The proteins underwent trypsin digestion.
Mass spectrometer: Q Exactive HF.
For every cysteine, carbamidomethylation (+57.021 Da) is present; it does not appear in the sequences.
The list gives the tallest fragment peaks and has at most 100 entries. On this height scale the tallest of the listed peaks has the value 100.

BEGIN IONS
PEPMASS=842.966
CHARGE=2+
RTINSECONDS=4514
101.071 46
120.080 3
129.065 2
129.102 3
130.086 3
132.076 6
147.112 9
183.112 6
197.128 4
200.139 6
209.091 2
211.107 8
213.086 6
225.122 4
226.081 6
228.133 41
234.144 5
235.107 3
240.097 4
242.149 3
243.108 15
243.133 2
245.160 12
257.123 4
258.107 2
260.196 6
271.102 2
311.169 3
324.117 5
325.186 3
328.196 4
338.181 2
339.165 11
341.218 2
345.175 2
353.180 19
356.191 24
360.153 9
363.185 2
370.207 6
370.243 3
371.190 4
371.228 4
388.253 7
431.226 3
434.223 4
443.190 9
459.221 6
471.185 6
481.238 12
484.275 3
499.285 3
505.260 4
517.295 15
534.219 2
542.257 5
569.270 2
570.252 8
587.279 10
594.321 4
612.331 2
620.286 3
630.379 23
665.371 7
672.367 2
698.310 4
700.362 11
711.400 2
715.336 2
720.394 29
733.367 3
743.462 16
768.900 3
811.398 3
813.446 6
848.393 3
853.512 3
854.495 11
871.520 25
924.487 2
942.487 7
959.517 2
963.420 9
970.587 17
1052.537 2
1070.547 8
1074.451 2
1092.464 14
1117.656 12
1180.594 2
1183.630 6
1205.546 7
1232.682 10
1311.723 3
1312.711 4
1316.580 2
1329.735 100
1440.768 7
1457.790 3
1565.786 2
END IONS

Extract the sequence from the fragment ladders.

The 2+ precursor at m/z 842.966 corresponds to a neutral mass of 1683.917 Da.

y ions read from the C-terminal end; the starting point is water plus a proton (19.018):
y1 147.112: +128.094 = K
y2 260.196: +113.084 = L/I
y3 388.253: +128.057 = Q
y4 517.295: +129.042 = E
y5 630.379: +113.084 = L/I
y6 743.462: +113.083 = L/I
y7 871.520: +128.058 = Q
y8 970.587: +99.067 = V
y9 1117.656: +147.069 = F
y10 1232.682: +115.026 = D
y11 1329.735: +97.053 = P
y12 1457.790: +128.055 = Q
From the end of the y ladder to the whole peptide (MH+): 227.13 = a gap (could be A + R, or L/I + N, or Q + V, in either order)

b-ion series, N-terminus onward, starting at 1.007 (a proton):
b2 228.133: +227.126 = a gap (could be A + R, or L/I + N, or Q + V, in either order)
b3 356.191: +128.058 = Q
b(n) 715.336: +359.145 = a stretch of undetermined residues

Partial sequence: [gap 227.126]QPDFVQLLEQLK. Mass does not tell L from I, so L stands for either.

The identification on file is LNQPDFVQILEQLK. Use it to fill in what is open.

Gap 227.126 -> LN (227.127)
Peptide mass: 1683.920 Da (calculated).

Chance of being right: 99%
Peak annotations: Q immonium at 101.071 | F immonium at 120.080 | y1-H2O at 129.102 | y1-NH3 at 130.086 | y1 at 147.112 | a2 at 200.139 | b2-NH3 at 211.107 | internal-PD at 213.086 | internal-LE-H2O at 225.122 | b2 at 228.133 | internal-EQ-H2O at 240.097 | internal-QI at 242.149 | internal-NQ at 243.108 | internal-LE at 243.133 | internal-EQ at 258.107 | y2 at 260.196 | a3 at 328.196 | b3-H2O at 338.181 | b3-NH3 at 339.165 | internal-VQI at 341.218 | internal-LEQ-H2O at 353.180 | b3 at 356.191 | internal-PDF at 360.153 | y3-H2O at 370.243 | internal-LEQ at 371.190 | y3-NH3 at 371.228 | y3 at 388.253 | internal-PDFV at 459.221 | internal-QILE at 484.275 | y4-H2O at 499.285 | y4 at 517.295 | internal-PDFVQ at 587.279 | y5 at 630.379 | y11++ at 665.371 | b6-NH3 at 698.310 | internal-PDFVQI at 700.362 | b6 at 715.336 | y12-H2O++ at 720.394 | y6 at 743.462 | y7-H2O at 853.512 | y7-NH3 at 854.495 | y7 at 871.520 | y8 at 970.587 | y9 at 1117.656 | y10 at 1232.682 | y11-H2O at 1311.723 | y11-NH3 at 1312.711 | y11 at 1329.735 | y12-NH3 at 1440.768 | y12 at 1457.790